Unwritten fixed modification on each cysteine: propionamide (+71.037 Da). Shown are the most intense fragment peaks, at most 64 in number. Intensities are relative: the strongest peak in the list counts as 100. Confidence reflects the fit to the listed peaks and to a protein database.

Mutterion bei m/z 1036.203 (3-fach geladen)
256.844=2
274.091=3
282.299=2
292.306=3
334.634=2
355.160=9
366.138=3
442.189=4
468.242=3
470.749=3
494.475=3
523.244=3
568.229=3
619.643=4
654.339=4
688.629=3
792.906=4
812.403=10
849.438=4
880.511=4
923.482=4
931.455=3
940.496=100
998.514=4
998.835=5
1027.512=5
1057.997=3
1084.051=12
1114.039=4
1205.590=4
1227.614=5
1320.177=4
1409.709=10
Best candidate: IPEQSVLLLHACAHNPTGVDPRPEQWK [low]
Precursor neutral mass: 3105.587 Da
Interpreted peaks: internal PEQ (355.160), internal PEQS (442.189), b(4) (468.242), y(7) 2+ (470.749), b(6) (654.339), b(15) 2+ (849.438), b(8) (880.511), y(7) (940.496), b(20) 2+ (1084.051), y(19) 2+ (1114.039), y(23) 2+ (1320.177), y(12) (1409.709)

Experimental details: Derived from Homo sapiens. Sample details: material: brain tissue, Brodmann area 39; extract: sarkosyl-insoluble fraction; clinical group: corticobasal degeneration. Protease: trypsin. Run on Q Exactive HF, fragmented with HCD.